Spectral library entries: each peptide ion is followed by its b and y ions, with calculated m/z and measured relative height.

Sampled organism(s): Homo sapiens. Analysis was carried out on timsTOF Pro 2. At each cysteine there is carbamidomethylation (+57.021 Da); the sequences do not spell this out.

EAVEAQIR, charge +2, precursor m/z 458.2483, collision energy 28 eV
    ion 487.30: 100 y_4
    ion 715.41: 95 y_6
    ion 616.34: 89 y_5
    ion 416.26: 65 y_3
    ion 288.20: 53 y_2
    ion 300.16: 31 b_3
    ion 786.45: 6 y_7

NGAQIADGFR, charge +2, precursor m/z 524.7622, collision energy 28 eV
    ion 565.27: 100 y_5
    ion 379.21: 51 y_3
    ion 678.36: 49 y_6
    ion 806.42: 45 y_7
    ion 371.17: 40 b_4
    ion 243.11: 27 b_3
    ion 494.24: 21 y_4
    ion 877.45: 13 y_8
    ion 484.25: 10 b_5
    ion 555.29: 8 b_6
    ion 322.19: 7 y_2
    ion 934.47: 3 y_9

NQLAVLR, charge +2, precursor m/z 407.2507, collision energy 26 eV
    ion 458.31: 100 y_4
    ion 571.39: 99 y_5
    ion 387.27: 95 y_3
    ion 288.20: 24 y_2
    ion 243.11: 12 b_2
    ion 356.19: 11 b_3
    ion 526.30: 11 b_5
    ion 699.45: 7 y_6

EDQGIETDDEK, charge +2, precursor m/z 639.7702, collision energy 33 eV
    ion 736.30: 100 y_6
    ion 607.26: 82 y_5
    ion 906.41: 58 y_8
    ion 430.16: 46 b_4
    ion 849.38: 39 y_7
    ion 391.18: 33 y_3
    ion 506.21: 30 y_4
    ion 373.14: 22 b_3
    ion 276.16: 9 y_2
    ion 543.24: 7 b_5
    ion 1034.46: 7 y_9

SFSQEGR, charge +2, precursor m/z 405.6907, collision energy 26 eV
    ion 576.27: 100 y_5
    ion 489.24: 18 y_4
    ion 235.11: 15 b_2
    ion 361.18: 7 y_3
    ion 232.14: 7 y_2
    ion 322.14: 3 b_3
    ion 723.34: 3 y_6

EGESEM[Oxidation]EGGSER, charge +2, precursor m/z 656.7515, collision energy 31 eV
    ion 316.11: 100 b_3
    ion 634.28: 95 y_6
    ion 997.39: 89 y_9
    ion 448.22: 82 y_4
    ion 781.31: 77 y_7
    ion 910.36: 43 y_8

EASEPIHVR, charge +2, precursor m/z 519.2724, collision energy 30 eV
    ion 621.38: 100 y_5
    ion 837.46: 90 y_7
    ion 411.25: 81 y_3
    ion 274.19: 41 y_2
    ion 524.33: 36 y_4
    ion 750.43: 34 y_6
    ion 288.12: 32 b_3
    ion 417.16: 23 b_4
    ion 627.30: 23 b_6
    ion 201.09: 9 b_2
    ion 514.21: 9 b_5

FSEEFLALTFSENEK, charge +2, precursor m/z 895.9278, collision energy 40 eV
    ion 753.35: 100 b_6
    ion 493.19: 73 b_4
    ion 753.34: 69 y_6
    ion 235.11: 67 b_2
    ion 364.15: 67 b_3
    ion 276.16: 65 y_2
    ion 854.39: 64 y_7
    ion 606.27: 62 y_5
    ion 640.26: 56 b_5
    ion 967.47: 51 y_8
    ion 1038.51: 45 b_9
    ion 519.24: 36 y_4
    ion 1038.51: 34 y_9
    ion 390.20: 31 y_3
    ion 1151.59: 29 y_10
    ion 824.38: 27 b_7
    ion 1298.66: 15 y_11

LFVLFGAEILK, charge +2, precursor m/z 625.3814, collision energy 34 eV
    ion 777.45: 100 y_7
    ion 630.38: 96 y_6
    ion 261.16: 89 b_2
    ion 890.53: 81 y_8
    ion 360.23: 64 b_3
    ion 989.60: 40 y_9
    ion 502.32: 33 y_4
    ion 373.28: 22 y_3
    ion 260.20: 20 y_2
    ion 473.31: 14 b_4
    ion 573.36: 14 y_5
    ion 1136.67: 13 y_10
    ion 990.57: 6 b_9
    ion 620.38: 3 b_5
    ion 877.48: 3 b_8

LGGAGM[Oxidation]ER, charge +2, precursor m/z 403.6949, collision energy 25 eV
    ion 636.28: 100 y_6
    ion 693.30: 100 y_7
    ion 451.20: 27 y_3
    ion 508.22: 27 y_4
    ion 579.26: 15 y_5